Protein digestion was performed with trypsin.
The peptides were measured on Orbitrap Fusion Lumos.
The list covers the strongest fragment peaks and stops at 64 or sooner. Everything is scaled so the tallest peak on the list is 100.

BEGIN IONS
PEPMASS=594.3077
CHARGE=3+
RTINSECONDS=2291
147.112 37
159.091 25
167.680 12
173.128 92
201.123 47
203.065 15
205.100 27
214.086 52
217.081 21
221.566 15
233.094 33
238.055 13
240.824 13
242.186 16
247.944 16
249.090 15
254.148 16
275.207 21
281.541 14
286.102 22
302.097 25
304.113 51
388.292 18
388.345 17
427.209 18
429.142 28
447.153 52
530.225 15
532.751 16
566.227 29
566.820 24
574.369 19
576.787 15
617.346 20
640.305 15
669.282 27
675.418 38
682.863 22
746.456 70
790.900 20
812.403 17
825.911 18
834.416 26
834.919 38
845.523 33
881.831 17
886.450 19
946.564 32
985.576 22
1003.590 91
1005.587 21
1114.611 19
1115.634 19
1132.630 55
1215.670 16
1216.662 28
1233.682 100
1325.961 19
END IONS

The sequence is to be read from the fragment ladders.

Precursor: m/z 594.3077; charge: 3+; neutral mass: 1779.901 Da.

y ladder, starting at 19.018 for water plus a proton, read from the C-terminus:
y1 147.112: +128.094 = K
y2 275.207: +128.095 = K
y3 388.292: +113.085 = L/I
y4 574.369: +186.077 = W
y5 675.418: +101.049 = T
y6 746.456: +71.038 = A
y7 845.523: +99.067 = V
y8 946.564: +101.041 = T
y9 1003.590: +57.026 = G
y10 1132.630: +129.040 = E
y11 1233.682: +101.052 = T
Step from the final y ion to the whole peptide (MH+): 547.23 = a gap that this step does not resolve

Reading, N- to C-terminus: [547.23]TEGTVATWLKK (unresolved stretches are given as masses). L is written for L/I.

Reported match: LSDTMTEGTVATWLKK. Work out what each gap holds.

547.23: LSDTM, 547.231 by calculation
Peptide mass: 1779.908 Da (calculated).

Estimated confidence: firm, 99%
Peak labels: {"147.11": "y(1) +K", "275.21": "y(2) +K", "388.29": "y(3) +L", "574.37": "y(4) +W", "675.42": "y(5) +T", "746.46": "y(6) +A", "845.52": "y(7) +V", "946.56": "y(8) +T", "1003.59": "y(9) +G", "1132.63": "y(10) +E", "566.82": "y(10)(2+)", "1233.68": "y(11) +T", "617.35": "y(11)(2+)", "682.86": "y(12)(2+) +M", "790.90": "y(14)(2+) +DT", "834.42": "y(15)(2+) +S", "201.12": "b(2) +LS", "985.58": "y(9)-18", "1215.67": "y(11)-18", "1216.66": "y(11)-17", "825.91": "y(15)-17(2+)", "530.23": "b(5)-18", "173.13": "a(2)", "203.07": "SD internal", "205.10": "TM-28 internal", "217.08": "DT internal", "233.09": "TM internal", "242.19": "LK internal", "286.10": "SDT-18 internal", "304.11": "SDT internal", "159.09": "imm(W)", "834.92": "y(15)(2+)+i"}